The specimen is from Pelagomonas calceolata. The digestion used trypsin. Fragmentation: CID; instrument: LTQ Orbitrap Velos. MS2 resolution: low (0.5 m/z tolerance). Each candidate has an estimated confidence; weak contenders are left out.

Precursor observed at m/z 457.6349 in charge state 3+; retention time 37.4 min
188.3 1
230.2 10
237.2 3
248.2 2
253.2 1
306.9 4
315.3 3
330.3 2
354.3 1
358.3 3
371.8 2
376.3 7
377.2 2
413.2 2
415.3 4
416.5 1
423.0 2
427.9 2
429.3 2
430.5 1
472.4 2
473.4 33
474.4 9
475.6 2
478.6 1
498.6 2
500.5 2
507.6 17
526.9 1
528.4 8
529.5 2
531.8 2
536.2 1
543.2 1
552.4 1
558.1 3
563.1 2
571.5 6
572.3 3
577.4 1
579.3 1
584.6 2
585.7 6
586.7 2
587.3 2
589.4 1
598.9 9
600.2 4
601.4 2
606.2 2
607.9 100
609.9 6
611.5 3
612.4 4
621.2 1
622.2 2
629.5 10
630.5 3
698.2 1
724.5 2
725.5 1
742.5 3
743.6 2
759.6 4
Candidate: [TMT6plex]-QGLTLRPK[TMT6plex], probability 99%
PTMs: a TMT 6/10/11-plex tag on the N-terminus and a TMT 6/10/11-plex tag on K8 | Molecular formula: C56[13C]8H113N15[15N]2O15 | Calculated monoisotopic mass: 1369.8811 Da | Explained intensity: 30% | Bond coverage: 5 of 7 | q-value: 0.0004 | Protein match: Glutathione reductase (PECAL_5P06190, A0A8J2WQ90) | Location: 296-303
Peak identities: 237.2 -> y2++, 376.3 -> y1+, 377.2 -> y1+ isotope, 415.3 -> b2+, 416.5 -> b2+ isotope, 473.4 -> y2+, 474.4 -> y2+ isotope, 507.6 -> y7++, 528.4 -> b3+, 529.5 -> b3+ isotope, 629.5 -> y3+ or b4+